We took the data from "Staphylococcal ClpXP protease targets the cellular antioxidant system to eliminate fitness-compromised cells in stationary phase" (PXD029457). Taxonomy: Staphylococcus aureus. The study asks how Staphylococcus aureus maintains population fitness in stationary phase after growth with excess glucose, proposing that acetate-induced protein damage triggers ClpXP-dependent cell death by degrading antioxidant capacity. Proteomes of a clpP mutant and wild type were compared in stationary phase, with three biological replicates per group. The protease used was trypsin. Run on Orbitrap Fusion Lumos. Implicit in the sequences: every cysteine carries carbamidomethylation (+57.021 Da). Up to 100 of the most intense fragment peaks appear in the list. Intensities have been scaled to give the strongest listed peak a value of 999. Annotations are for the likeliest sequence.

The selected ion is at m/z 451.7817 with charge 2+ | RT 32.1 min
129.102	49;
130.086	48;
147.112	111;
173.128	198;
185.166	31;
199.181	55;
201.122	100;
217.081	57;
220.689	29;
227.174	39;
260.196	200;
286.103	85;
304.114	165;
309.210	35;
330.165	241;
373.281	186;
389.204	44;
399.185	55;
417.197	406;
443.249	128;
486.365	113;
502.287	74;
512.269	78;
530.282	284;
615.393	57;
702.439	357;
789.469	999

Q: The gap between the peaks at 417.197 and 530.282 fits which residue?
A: The difference is 113.085, which corresponds to leucine or isoleucine (L/I), residue mass 113.084.

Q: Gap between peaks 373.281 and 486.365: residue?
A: The gap amounts to 113.084; the matching residue is leucine or isoleucine (L/I) at residue mass 113.084.

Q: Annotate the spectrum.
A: y1 147.112 | y2 260.196 | y3 373.281 | y4 486.365 | y6 702.439 | y7 789.469 | b2 201.122 | b4 417.197 | b5 530.282 | y1-H2O 129.102 | y1-NH3 130.086 | b4-H2O 399.185 | b5-H2O 512.269 | a2 173.128 | a4 389.204 | a5 502.287 | int IL-CO 199.181 | int SE 217.081 | int IL 227.174 | int SSE-H2O 286.103 | int SSE 304.114 | int SEI 330.165 | int SEIL 443.249

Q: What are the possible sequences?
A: ISSEILIK [0.99]

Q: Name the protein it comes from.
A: Sulfur carrier protein FdhD (fdhD, P64120), residues 205 to 212.

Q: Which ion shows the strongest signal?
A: The peak at m/z 789.469 is the ion y7, which here means the last 7 residues (SSEILIK), charge 1+.

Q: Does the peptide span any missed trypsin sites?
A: None were missed.